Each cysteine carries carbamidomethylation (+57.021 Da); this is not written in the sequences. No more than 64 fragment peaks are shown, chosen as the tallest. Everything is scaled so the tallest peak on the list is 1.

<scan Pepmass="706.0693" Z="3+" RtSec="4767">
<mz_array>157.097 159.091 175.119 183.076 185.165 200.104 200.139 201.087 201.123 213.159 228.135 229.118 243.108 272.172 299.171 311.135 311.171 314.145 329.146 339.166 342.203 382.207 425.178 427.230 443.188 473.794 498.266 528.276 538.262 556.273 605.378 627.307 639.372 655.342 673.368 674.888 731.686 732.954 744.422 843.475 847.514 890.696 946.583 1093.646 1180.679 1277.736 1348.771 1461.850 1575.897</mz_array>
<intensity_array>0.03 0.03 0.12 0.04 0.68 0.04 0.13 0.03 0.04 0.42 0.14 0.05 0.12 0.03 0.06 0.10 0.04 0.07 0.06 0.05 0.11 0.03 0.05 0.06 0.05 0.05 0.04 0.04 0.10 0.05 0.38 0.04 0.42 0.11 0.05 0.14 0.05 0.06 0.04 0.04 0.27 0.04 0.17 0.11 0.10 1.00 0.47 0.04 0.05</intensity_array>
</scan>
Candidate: LVEAQNIAPSFVK(+114.04)GFLLR [99%]
Mods: a diglycine remnant of ubiquitin on K13
Molecular formula: C98H158N26O26
Calculated mass: 2115.1841 Da
Precursor error: +0.9 ppm
Explained intensity: 89%
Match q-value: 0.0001
Species: Mus musculus
Order taken from the database: L1-V2, A4-Q5, G14-L17
Annotation: 175.119: y1; 183.076: internal EA-H2O; 185.165: a2; 200.104: internal AQ; 200.139: internal NI-CO; 201.087: internal EA; 201.123: internal VE-CO; 213.159: b2; 228.135: internal NI; 229.118: internal VE; 243.108: internal QN; 299.171: internal NIA; 311.135: internal EAQ-H2O; 314.145: internal AQN; 329.146: internal EAQ; 342.203: b3; 427.230: internal AQNI; 443.188: internal EAQN; 473.794: y7++; 605.378: y5; 639.372: y10++; 655.342: b6; 673.368: internal PSFVK(+114.04); 674.888: y11++; 843.475: y14-H2O++; 847.514: y6; 946.583: y7; 1093.646: y8; 1180.679: y9; 1277.736: y10; 1348.771: y11; 1461.850: y12; 1575.897: y13

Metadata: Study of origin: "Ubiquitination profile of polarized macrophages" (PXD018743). Source species: Mus musculus. Urea lysis, DTT reduction, iodoacetamide alkylation, trypsin digestion, C18 desalting, K-ε-GG antibody enrichment (PTMScan); nanoLC on 30 cm C18 column, Q Exactive Plus data-dependent top 10, positive mode. Sample details: material: macrophages; treatment: lipopolysaccharide; extract: K-ε-GG ubiquitin remnant peptide enrichment. Peptides were generated by digestion with trypsin. Precursors were fragmented using HCD.